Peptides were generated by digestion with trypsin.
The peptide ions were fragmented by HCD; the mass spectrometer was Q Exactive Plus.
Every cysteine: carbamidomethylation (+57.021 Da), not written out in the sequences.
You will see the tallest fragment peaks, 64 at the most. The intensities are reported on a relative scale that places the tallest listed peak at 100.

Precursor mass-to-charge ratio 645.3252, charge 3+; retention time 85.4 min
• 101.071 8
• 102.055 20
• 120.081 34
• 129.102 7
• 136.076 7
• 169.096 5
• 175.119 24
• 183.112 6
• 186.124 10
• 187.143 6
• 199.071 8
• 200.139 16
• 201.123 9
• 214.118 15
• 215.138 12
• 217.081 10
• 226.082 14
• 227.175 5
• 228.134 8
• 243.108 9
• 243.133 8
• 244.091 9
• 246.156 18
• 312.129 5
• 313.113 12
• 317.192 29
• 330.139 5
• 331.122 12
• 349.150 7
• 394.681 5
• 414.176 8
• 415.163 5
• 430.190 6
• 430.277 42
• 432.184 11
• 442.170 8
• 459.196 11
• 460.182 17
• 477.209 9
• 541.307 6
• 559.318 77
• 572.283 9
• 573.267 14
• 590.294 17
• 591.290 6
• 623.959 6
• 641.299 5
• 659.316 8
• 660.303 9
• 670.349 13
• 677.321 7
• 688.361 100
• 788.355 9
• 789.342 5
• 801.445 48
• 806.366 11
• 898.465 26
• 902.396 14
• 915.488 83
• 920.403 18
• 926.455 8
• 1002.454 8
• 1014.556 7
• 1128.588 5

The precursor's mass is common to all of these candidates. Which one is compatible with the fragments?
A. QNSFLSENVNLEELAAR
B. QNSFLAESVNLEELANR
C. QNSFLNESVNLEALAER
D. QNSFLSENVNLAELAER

Choice A (QNSFLSENVNLEELAAR). Matched b and y ion counts: 17 for A, 5 for B, 11 for C and 13 for D.

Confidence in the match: 0.99
Identified fragments:
y1	175.119
y2	246.156
y3	317.192
y4	430.277
y5	559.318
y6	688.361
y7	801.445
y8	915.488
y9	1014.556
y10	1128.588
b2	243.108
b3	330.139
b4	477.209
b5	590.294
b6	677.321
b7	806.366
b8	920.403
y5-H2O	541.307
y6-H2O	670.349
y8-NH3	898.465
b2-NH3	226.082
b3-H2O	312.129
b3-NH3	313.113
b4-H2O	459.196
b4-NH3	460.182
b5-H2O	572.283
b5-NH3	573.267
b6-H2O	659.316
b6-NH3	660.303
b7-H2O	788.355
b7-NH3	789.342
b8-H2O	902.396
b9-NH3	1002.454
a1	101.071
internal LS-H2O	183.112
internal NV-CO	186.124
internal SE-H2O	199.071
internal NL-CO	200.139
internal LS	201.123
internal NV	214.118
internal LE-CO	215.138
internal SE	217.081
internal NL	228.134
internal LE	243.133
internal EN	244.091
internal SEN	331.122
internal NSF	349.150
internal SENV	430.190
E immonium	102.055
F immonium	120.081